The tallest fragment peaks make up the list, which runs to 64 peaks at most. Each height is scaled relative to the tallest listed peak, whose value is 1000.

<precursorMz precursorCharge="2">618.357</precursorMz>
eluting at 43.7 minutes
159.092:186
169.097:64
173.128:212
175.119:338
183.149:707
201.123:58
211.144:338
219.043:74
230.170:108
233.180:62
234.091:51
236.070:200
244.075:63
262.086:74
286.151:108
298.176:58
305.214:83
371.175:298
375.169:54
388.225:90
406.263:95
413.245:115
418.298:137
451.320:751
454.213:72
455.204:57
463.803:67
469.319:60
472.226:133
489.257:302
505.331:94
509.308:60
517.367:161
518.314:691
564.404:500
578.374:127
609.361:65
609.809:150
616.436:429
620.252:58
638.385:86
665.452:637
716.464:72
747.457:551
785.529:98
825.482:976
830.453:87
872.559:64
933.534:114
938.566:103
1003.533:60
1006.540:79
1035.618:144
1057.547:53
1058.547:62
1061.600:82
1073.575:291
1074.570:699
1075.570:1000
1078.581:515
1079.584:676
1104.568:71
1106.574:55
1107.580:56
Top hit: [+304.2071]-TVLEWQR
Reliability: 80%
Alternative assignments: [+304.2071]-TLIDWQR (prob. 5%)
The fragments do not clearly separate these candidates.
Observed mass: 1234.699 Da
Peak assignments for the leading candidate: y1 at 175.119, y3 at 489.257, y6 at 830.453, b1 at 406.263, b2 at 505.331, b4 at 747.457, b5 at 933.534, b6 at 1061.600, y2-NH3 at 286.151, y3-NH3 at 472.226, Imm-W at 159.092, whole tag at 305.214

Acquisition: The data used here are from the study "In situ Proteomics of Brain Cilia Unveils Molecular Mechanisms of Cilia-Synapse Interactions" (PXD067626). Sample species: Mus musculus. Sample details: extract: streptavidin-enriched biotinylated proteins; fraction: fraction 7. The protease used was trypsin. The method of fragmentation was HCD.